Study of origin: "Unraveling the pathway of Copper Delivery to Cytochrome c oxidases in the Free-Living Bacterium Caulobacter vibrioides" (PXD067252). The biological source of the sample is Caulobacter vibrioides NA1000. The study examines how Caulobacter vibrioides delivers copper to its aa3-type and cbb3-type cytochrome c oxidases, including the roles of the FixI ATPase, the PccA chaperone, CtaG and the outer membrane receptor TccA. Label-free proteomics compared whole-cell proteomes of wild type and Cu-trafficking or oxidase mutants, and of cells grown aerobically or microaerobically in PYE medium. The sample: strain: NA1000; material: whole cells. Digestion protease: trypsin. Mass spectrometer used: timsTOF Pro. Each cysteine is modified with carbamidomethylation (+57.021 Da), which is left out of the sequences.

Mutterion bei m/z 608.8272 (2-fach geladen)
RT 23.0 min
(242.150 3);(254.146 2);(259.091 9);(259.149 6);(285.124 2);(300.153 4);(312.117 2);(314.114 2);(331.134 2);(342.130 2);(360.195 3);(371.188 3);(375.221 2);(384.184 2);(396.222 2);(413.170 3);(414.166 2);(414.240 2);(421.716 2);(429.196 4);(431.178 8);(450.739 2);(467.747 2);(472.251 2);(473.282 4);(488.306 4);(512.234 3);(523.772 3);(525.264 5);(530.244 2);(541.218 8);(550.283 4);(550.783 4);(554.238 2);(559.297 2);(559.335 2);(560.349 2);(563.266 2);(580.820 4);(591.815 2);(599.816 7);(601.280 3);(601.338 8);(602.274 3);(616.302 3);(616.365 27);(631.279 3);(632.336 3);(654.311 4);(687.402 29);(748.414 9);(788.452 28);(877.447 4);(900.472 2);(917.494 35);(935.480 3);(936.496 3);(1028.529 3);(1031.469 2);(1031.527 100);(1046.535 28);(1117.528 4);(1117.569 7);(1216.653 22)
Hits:
* GKPGEFQLAGGR: 0.99
Calculated monoisotopic mass: 1215.6360 Da; Bond coverage: 7 of 11; Source protein: ATP-dependent helicase hrpB (CCNA_01243, A0A0H3C8Z1); Location: 523-534; Taxon: Caulobacter vibrioides; Precursor neutral mass: 1215.640 Da
Ions assigned: 242.150 (LAG internal), 360.195 (y4), 467.747 (y9++), 473.282 (y5), 599.816 (precursor-H2O++), 601.338 (y6), 616.302 (b6), 748.414 (y7), 877.447 (y8), 1031.527 (y10)